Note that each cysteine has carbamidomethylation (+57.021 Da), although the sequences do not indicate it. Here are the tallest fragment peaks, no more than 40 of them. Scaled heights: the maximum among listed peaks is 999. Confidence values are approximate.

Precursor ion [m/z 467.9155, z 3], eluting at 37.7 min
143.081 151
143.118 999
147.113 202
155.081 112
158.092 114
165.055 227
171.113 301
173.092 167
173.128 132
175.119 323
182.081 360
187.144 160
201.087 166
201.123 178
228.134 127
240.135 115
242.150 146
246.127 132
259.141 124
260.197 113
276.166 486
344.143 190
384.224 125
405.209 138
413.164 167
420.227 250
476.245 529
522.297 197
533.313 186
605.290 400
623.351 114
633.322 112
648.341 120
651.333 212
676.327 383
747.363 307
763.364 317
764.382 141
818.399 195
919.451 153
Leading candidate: AALGAVTAAAEAETR - 99%
Mods: none
Formula: C58H100N18O22
Calculated mass: 1400.7260 Da
Error: -0.9 ppm
Bond coverage: 11 of 14
Taxon: Madurella mycetomatis
Observed mass: 1400.725 Da
Order taken from the database: L3-A5
Ion assignments: b2 143.081 | y1-NH3 158.092 | y1 175.119 | internal GAV 228.134 | internal ALG 242.150 | y2-NH3 259.141 | y2 276.166 | b5 384.224 | y3 405.209 | y4 476.245 | y5 605.290 | y6 676.327 | y7 747.363 | y8 818.399 | y9 919.451

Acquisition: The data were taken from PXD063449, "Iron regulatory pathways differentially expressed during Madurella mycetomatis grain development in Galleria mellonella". Sample: Madurella mycetomatis. The digesting enzyme was trypsin. Fragment spectra were generated by HCD and measured on Q Exactive.